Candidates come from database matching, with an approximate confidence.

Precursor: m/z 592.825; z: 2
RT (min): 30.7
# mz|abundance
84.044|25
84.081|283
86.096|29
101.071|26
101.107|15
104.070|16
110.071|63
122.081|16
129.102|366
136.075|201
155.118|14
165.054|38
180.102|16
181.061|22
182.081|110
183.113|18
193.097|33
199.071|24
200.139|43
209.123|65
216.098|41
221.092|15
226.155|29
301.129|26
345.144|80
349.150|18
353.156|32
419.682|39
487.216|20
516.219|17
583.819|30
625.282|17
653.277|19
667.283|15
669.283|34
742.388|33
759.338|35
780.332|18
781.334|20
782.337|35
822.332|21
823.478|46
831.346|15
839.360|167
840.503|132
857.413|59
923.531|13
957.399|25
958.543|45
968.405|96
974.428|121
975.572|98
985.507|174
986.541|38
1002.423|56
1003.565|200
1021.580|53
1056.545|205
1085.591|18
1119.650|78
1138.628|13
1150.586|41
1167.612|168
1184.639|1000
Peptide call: KAKDRIQYY, confident, 99%
Molecular formula: C54H85N15O15
Calculated mass: 1183.6350 Da
Share of listed intensity explained: 58%
Bond coverage: 6 of 8
Protein: Palmitoyltransferase ZDHHC6 (ZDHHC6, Q9H6R6)
Protein positions: 245-253
Taxon: Homo sapiens
Precursor neutral mass: 1183.635 Da
Order not fixed by the main ion series: R5-Q7
Fragment assignments:
84.044	Q-NH3 immonium
84.081	K-NH3 immonium
86.096	L/I immonium
101.071	Q immonium
101.107	a1
136.075	Y immonium
182.081	y1
183.113	b2-NH3
200.139	b2
345.144	y2
583.819	p-H2O++
742.388	y5
823.478	b7-NH3
840.503	b7
857.413	y6
975.572	a8
985.507	y7
986.541	b8-NH3
1003.565	b8
1056.545	y8
1184.639	p
Likely co-fragmented peptide: SQHYHQGYY, 2+, precursor 591.75. Ions: b2 216.098, b3 353.156, b4 516.219, b5 653.277, y5 667.283, b6 781.334

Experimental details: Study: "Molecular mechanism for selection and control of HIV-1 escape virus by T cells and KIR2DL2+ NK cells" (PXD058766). Species in the dataset: Homo sapiens and Human immunodeficiency virus 1. Sample conditions: strain: CD4.221-C*12:02; material: B lymphoblastoid cells; treatment: HIV-1 NL4-3 infection; genotype: virus wild type; time: 3 days post infection; extract: HLA class I peptides (W6/32 immunoprecipitation); fraction: odd fraction pool. Take into account that no protease digestion was applied to these peptides. Acquisition instrument: Q Exactive HF.